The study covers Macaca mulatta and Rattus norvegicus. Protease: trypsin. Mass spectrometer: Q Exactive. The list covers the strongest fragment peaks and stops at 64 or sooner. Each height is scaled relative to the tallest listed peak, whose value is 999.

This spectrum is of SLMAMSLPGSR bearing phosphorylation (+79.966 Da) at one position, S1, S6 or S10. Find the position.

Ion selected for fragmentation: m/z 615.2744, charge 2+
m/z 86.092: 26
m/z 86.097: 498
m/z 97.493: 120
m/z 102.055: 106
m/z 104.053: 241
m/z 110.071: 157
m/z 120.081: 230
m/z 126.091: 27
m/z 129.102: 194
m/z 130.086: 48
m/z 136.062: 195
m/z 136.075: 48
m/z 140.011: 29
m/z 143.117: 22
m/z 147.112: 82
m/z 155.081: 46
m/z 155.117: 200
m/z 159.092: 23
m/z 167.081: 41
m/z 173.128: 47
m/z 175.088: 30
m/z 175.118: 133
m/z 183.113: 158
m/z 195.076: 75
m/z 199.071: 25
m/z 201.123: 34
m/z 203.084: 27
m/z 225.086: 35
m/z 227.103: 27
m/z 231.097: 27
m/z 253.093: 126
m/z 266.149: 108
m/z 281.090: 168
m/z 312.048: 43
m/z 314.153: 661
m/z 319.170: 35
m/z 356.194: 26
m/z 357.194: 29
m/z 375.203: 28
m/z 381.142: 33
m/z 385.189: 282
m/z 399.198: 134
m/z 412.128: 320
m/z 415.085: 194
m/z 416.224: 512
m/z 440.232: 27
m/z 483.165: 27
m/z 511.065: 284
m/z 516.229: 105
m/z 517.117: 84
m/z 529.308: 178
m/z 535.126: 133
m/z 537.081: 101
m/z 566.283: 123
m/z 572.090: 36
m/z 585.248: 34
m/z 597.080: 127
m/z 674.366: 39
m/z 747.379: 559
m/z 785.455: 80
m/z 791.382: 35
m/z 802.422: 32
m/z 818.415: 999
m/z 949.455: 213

A fit to b(3) at 412.128, y(7) at 747.379 and y(8) at 818.415 is obtained with S1 and not with S6. y(4) at 416.224, y(7) at 747.379 and y(8) at 818.415 can be matched with the modification on S1, but not with it on S10. The answer is S1, corresponding to S(ph)LMAMSLPGSR.

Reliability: 0.99
Ions assigned: immonium L/I at 86.10; immonium M at 104.05; a(1) at 140.01; internal PG at 155.08; internal SL-CO at 173.13; internal MA-CO at 175.09; y(1) at 175.12; b(2)-H3PO4 at 183.11; internal SL at 201.12; internal MA at 203.08; a(2) at 253.09; b(2) at 281.09; b(3)-H3PO4 at 314.15; y(3) at 319.17; b(4)-H3PO4 at 385.19; y(4)-NH3 at 399.20; b(3) at 412.13; y(4) at 416.22; b(4) at 483.17; b(5)-H3PO4 at 516.23; y(5) at 529.31; p-H3PO4^2 at 566.28; y(7) at 747.38; y(8) at 818.42; y(9) at 949.46